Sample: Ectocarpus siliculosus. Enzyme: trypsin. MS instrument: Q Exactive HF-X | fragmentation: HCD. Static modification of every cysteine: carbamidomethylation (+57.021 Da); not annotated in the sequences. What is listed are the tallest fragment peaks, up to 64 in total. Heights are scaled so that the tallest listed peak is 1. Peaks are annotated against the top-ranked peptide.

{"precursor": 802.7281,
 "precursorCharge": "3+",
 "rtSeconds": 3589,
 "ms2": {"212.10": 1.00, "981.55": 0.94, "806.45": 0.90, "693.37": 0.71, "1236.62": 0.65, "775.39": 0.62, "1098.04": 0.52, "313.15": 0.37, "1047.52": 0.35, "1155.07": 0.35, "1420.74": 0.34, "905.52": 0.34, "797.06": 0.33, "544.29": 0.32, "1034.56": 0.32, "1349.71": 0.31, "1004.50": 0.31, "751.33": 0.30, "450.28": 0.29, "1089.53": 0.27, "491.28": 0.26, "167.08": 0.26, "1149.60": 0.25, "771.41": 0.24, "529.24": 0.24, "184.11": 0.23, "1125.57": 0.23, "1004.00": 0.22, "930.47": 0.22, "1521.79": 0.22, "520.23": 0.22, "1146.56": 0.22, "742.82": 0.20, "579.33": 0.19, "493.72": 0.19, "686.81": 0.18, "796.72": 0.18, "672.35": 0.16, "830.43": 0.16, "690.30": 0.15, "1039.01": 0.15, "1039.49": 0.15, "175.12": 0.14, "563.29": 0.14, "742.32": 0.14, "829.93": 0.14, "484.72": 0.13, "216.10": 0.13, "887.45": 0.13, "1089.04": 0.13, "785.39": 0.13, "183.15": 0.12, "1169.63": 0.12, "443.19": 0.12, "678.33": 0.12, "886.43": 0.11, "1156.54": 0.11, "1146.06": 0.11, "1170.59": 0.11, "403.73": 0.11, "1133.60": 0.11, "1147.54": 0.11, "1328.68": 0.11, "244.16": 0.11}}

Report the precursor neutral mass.
Take the m/z, subtract 1.00728, multiply what remains by 3, and you get 2405.162 Da.

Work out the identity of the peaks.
{"y3+": 450.28, "y4+": 579.33, "y5+": 693.37, "y6+": 806.45, "y6++": 403.73, "y7+": 905.52, "y8+": 1034.56, "y9+": 1149.60, "y10+": 1236.62, "y11+": 1349.71, "y12+": 1420.74, "y13+": 1521.79, "y14++": 829.93, "y16++": 930.47, "y17++": 1004.00, "y18++": 1047.52, "y19++": 1098.04, "y20++": 1155.07, "b2+": 212.10, "b3+": 313.15, "b8++": 443.19, "b9++": 493.72, "b10++": 529.24, "b13++": 686.81, "b14++": 751.33, "y18-NH3++": 1039.01, "y19-H2O++": 1089.04, "y19-NH3++": 1089.53, "y20-H2O++": 1146.06, "y20-NH3++": 1146.56, "b9-H2O++": 484.72, "b10-H2O++": 520.23, "b14-H2O++": 742.32, "b14-NH3++": 742.82, "a2+": 184.11, "p-H2O+++": 796.72, "p-NH3+++": 797.06, "int NT": 216.10, "y14++ 13C": 830.43, "y17++ 13C": 1004.50}

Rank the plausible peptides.
PNTSFSNHTALSDEVLNEFRK (99%)

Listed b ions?
b2, b3, b8, b9, b10, b13 and b14.